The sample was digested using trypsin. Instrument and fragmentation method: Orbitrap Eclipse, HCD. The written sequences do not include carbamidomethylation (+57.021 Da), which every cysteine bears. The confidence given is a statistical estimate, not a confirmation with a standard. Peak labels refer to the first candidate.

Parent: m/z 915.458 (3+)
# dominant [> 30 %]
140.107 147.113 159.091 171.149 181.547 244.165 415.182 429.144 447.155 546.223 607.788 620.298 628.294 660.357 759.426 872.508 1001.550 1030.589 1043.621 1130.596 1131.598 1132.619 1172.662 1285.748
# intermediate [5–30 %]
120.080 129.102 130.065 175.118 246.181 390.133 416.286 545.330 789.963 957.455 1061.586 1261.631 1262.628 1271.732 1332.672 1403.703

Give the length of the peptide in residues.
Its length is 25 residues.

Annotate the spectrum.
129.102 (y1-H2O), 147.113 (y1), 159.091 (W immonium), 171.149 (a2), 246.181 (y2), 390.133 (internal MEE), 415.182 (internal DEGL), 416.286 (y4), 545.330 (y5), 628.294 (internal PSDTNI), 660.357 (y6), 759.426 (y7), 872.508 (y8), 1001.550 (y9), 1130.596 (y10), 1131.598 (y10 13C), 1261.631 (y11), 1262.628 (y11 13C), 1332.672 (y12), 1403.703 (y13)

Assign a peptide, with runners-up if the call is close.
VVPSDTNILDTWAAMEELVDEGLVK, 99%